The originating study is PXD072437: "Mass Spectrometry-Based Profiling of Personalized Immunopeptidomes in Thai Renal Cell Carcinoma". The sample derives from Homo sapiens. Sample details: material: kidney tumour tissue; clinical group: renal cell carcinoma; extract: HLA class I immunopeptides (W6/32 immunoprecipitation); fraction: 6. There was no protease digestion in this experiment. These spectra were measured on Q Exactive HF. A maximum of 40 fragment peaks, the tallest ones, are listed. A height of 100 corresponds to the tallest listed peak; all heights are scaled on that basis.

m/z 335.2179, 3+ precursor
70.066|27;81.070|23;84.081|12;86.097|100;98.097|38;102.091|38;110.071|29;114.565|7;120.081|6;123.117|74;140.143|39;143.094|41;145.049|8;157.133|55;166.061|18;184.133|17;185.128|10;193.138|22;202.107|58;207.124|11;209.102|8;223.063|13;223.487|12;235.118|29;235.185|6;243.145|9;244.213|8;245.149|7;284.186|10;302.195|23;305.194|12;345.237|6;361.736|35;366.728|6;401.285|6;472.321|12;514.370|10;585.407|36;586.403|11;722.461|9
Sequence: ALPHAILRL (confidence 0.99)
Mods: none; Formula: C47H82N14O10; Error: -2.0 ppm; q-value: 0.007; Order not shown by the fragments: A1-L2, L7-L9
Peak annotations: Imm-P (70.066), Imm-L/I (86.097), Imm-H (110.071), a2 (157.133), b2 (185.128), y6(2+) (361.736), y3 (401.285), y4 (514.370), y5 (585.407), y6 (722.461)